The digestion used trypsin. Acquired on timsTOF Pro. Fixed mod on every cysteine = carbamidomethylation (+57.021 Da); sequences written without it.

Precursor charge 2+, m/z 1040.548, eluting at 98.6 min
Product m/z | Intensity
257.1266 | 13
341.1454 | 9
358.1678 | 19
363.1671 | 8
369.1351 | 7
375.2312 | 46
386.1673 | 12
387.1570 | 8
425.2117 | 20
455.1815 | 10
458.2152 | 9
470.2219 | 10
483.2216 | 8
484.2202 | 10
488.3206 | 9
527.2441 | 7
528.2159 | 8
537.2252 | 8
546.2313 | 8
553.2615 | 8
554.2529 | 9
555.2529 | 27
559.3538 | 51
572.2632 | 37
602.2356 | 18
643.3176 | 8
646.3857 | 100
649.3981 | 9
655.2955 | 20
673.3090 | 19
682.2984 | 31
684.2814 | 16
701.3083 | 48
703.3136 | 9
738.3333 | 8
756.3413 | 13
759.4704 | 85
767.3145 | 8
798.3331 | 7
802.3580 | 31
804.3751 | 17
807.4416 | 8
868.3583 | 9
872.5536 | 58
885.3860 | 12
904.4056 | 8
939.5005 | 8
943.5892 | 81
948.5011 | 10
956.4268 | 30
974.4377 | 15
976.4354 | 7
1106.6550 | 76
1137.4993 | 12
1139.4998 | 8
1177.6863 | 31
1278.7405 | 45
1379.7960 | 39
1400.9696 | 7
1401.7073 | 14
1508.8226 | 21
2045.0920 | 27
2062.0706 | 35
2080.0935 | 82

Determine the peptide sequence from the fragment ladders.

Precursor m/z 1040.548 at 2+ works out to 2079.081 Da neutral mass.

y series, reading in from the C-terminus, initial value water plus a proton (19.018):
y 375.2312: +356.2134 = an unassigned stretch
y 488.3206: +113.0894 = L/I
y 559.3538: +71.0332 = A
y 646.3857: +87.0319 = S
y 759.4704: +113.0847 = L/I
y 872.5536: +113.0832 = L/I
y 943.5892: +71.0356 = A
y 1106.6550: +163.0658 = Y
y 1177.6863: +71.0313 = A
y 1278.7405: +101.0542 = T
y 1379.7960: +101.0555 = T
y 1508.8226: +129.0266 = E
Remainder from the last y ion to MH+: 571.27 = an unassigned stretch

The b series is read from the N-terminus and starts from a proton (1.007):
b 257.1266: +256.1193 = a mass that would fit Q + Q
b 386.1673: +129.0407 = E
b 572.2632: +186.0959 = a gap that could be W, or S + V
b 701.3083: +129.0451 = E
b 802.3580: +101.0497 = T
b 974.4377: +172.0797 = a gap that could be A + T
b 1137.4993: +163.0616 = Y

Partial sequence: {256.1193}E{186.0959}ETTAYALLSAL{356.2134}. L is written for L/I.

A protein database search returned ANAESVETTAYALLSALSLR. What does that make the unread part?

The gap of 256.1193 is ANA, calculated 256.117.
The gap of 186.0959 is SV, calculated 186.100.
The gap of 356.2134 is SLR, calculated 356.217.
Total: 2079.085 Da calculated, 2079.081 Da from the precursor.

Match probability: 99%
Ion assignments: 257.13 -> b3 | 358.17 -> a4 | 369.14 -> b4-NH3 | 375.23 -> y3 | 386.17 -> b4 | 455.18 -> b5-H2O | 488.32 -> y4 | 554.25 -> b6-H2O | 559.35 -> y5 | 572.26 -> b6 | 646.39 -> y6 | 673.31 -> a7 | 684.28 -> b7-NH3 | 701.31 -> b7 | 759.47 -> y7 | 802.36 -> b8 | 872.55 -> y8 | 885.39 -> b9-H2O | 939.50 -> y18-NH3²⁺ | 943.59 -> y9 | 956.43 -> b10-H2O | 974.44 -> b10 | 1106.66 -> y10 | 1137.50 -> b11 | 1177.69 -> y11 | 1278.74 -> y12 | 1379.80 -> y13 | 1508.82 -> y14 | 2080.09 -> p